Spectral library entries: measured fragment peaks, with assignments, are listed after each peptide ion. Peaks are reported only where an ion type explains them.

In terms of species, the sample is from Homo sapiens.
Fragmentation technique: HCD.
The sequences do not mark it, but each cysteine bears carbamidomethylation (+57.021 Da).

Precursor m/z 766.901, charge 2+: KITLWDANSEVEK
129.102/1.000 = y1-H2O
1291.616/0.635 = y11
1077.483/0.579 = y9
891.404/0.377 = y8
776.377/0.263 = y7
1190.568/0.220 = y10
258.145/0.178 = y2-H2O
276.155/0.170 = y2
242.186/0.153 = b2
147.113/0.148 = y1
1404.701/0.144 = y12
375.223/0.137 = y3
428.322/0.136 = a4
456.317/0.135 = b4
758.396/0.117 = precursor-H2O++ M+1
591.298/0.105 = y5
1158.579/0.105 = b10
187.144/0.099 = int. IT-CO
343.234/0.097 = b3
705.341/0.088 = y6
224.175/0.087 = b2-H2O
642.397/0.086 = b5
159.091/0.085 = W immonium
130.086/0.085 = y1-NH3
757.424/0.083 = b6
1257.647/0.076 = b11
214.191/0.074 = a2
757.896/0.072 = precursor-H2O++
1386.685/0.070 = b12
215.139/0.067 = int. IT
614.402/0.060 = a5
504.267/0.051 = y4
225.159/0.041 = b2-NH3
401.220/0.039 = int. TLW
1274.597/0.039 = y11-NH3
Conf.: very strong

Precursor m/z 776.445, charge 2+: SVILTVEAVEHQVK
187.108/1.000 = b2
300.192/0.970 = b3
1139.605/0.646 = y10
159.113/0.595 = a2
939.491/0.515 = y8
511.298/0.453 = y4
1038.558/0.405 = y9
1252.689/0.316 = y11
810.447/0.308 = y7
640.341/0.272 = y5
199.180/0.188 = int. IL-CO
496.313/0.145 = b5-H2O
310.213/0.144 = int. ILT-H2O
227.175/0.142 = int. IL
173.128/0.131 = int. TV-CO
266.125/0.131 = int. HQ
739.413/0.131 = y6
215.139/0.130 = int. LT
413.275/0.114 = b4
147.113/0.107 = y1
395.168/0.106 = int. EHQ
494.236/0.104 = int. VEHQ
328.223/0.102 = int. ILT
357.214/0.088 = y3-NH3
374.241/0.081 = y3
201.123/0.080 = int. TV
921.482/0.080 = y8-H2O
356.229/0.069 = y3-H2O
Conf.: very strong

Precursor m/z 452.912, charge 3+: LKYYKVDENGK
129.102/1.000 = y1-H2O
136.076/0.317 = Y immonium
661.316/0.226 = y6
299.139/0.198 = int. YY-CO
562.247/0.196 = y5
789.411/0.172 = y7
292.166/0.093 = int. KY
447.219/0.080 = y4
558.272/0.079 = y9++
318.177/0.078 = y3
147.113/0.077 = y1
395.209/0.077 = y7++
952.475/0.077 = y8
204.134/0.076 = y2
130.086/0.061 = y1-NH3
622.320/0.055 = y10++
476.740/0.051 = y8++
455.229/0.041 = int. KYY
429.209/0.040 = y4-H2O
554.298/0.039 = int. YYKV
242.186/0.038 = b2
545.219/0.032 = y5-NH3
301.151/0.030 = y3-NH3
327.134/0.030 = int. YY
386.695/0.028 = y7-NH3++
772.386/0.028 = y7-NH3
Conf.: very strong